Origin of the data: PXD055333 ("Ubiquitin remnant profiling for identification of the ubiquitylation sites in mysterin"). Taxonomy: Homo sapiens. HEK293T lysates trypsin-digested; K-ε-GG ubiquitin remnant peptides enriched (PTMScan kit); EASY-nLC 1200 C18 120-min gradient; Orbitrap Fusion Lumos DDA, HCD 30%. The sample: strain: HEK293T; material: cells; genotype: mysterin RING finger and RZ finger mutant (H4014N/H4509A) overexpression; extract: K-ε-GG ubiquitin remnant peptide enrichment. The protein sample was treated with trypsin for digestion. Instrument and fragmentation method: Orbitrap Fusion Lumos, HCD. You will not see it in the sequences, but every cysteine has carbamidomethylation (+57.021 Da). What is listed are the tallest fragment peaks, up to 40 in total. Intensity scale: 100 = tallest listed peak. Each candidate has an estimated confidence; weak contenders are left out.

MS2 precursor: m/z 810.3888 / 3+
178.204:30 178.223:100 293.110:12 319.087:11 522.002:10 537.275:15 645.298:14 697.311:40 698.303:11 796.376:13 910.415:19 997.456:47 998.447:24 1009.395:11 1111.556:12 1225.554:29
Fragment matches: y4+ (537.275) | y5+ (697.311) | y6+ (796.376) | y7+ (910.415) | y8+ (997.456) | y10+ (1225.554) | b2+ (293.110) | b4-H2O+ (645.298)
Plausible peptides:
* EYQK(+114.04)ISNQVDLSNVCAQYR (prob. 0.90)
Modifications: a diglycine remnant of ubiquitin on K4
Elemental formula: C102H161N31O36S
Theoretical neutral mass: 2428.1441 Da
Error: +0.2 ppm
Backbone bonds with an ion: 7 of 18
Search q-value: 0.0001
Taxon: Homo sapiens
Observed mass: 2428.145 Da